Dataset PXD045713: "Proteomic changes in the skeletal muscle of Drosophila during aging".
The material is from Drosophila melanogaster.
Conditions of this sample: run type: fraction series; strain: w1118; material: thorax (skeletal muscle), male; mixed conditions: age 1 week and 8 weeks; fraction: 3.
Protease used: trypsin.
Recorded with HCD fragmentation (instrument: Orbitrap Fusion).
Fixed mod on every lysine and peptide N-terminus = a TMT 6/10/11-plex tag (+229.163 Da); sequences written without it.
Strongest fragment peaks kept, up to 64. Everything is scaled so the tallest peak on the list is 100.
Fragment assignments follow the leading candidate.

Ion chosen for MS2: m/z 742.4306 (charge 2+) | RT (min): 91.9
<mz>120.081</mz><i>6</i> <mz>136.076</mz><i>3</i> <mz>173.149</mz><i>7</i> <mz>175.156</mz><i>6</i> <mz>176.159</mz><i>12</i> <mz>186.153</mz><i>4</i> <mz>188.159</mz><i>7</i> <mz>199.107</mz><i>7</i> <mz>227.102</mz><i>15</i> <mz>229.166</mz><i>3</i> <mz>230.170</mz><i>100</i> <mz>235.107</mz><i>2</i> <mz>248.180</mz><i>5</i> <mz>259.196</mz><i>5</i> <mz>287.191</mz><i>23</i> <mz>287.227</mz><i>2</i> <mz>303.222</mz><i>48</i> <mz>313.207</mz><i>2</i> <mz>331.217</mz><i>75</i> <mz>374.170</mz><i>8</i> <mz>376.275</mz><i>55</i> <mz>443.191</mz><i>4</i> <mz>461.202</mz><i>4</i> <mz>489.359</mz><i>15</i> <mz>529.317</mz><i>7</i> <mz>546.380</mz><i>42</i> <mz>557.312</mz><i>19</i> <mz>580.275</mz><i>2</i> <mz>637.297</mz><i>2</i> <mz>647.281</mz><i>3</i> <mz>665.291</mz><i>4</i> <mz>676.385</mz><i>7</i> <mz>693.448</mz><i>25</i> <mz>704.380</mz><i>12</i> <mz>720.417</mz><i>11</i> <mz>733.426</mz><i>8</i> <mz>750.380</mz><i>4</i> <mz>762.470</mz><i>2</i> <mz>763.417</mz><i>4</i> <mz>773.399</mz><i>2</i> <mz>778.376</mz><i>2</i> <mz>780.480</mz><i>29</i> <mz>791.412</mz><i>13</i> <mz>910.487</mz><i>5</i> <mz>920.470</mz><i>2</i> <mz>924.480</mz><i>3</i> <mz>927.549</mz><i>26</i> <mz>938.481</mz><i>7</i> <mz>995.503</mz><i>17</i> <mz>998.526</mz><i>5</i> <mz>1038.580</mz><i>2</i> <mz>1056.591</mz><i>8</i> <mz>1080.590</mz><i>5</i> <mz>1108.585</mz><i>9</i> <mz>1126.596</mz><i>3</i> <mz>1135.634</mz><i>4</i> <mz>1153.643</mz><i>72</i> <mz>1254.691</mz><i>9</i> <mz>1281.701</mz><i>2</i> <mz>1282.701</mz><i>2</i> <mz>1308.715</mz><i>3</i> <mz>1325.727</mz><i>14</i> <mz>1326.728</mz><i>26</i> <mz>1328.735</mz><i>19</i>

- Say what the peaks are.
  [(376.28, "y1 +K"), (489.36, "y2 +I"), (546.38, "y3 +G"), (693.45, "y4 +F"), (780.48, "y5 +S"), (927.55, "y6 +F"), (1056.59, "y7 +E"), (1153.64, "y8 +P"), (331.22, "b1 +T"), (557.31, "b3 +PE"), (704.38, "b4 +F"), (791.41, "b5 +S"), (938.48, "b6 +F"), (995.50, "b7 +G"), (1108.59, "b8 +I"), (762.47, "y5-H2O"), (1038.58, "y7-H2O"), (1135.63, "y8-H2O"), (773.40, "b5-H2O"), (920.47, "b6-H2O"), (303.22, "a1"), (529.32, "a3"), (676.39, "a4"), (763.42, "a5"), (910.49, "a6"), (1080.59, "a8"), (733.43, "p-H2O++"), (199.11, "PE-CO internal"), (227.10, "PE internal"), (235.11, "FS internal"), (374.17, "PEF internal"), (461.20, "PEFS internal"), (665.29, "PEFSFG internal"), (120.08, "immonium F"), (230.17, "tag ion")]

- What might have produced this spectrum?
  TPEFSFGIK (prob. 0.99)

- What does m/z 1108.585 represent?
  You are looking at b8 at m/z 1108.585, which corresponds to the first 8 residues (TPEFSFGI), charge 1+.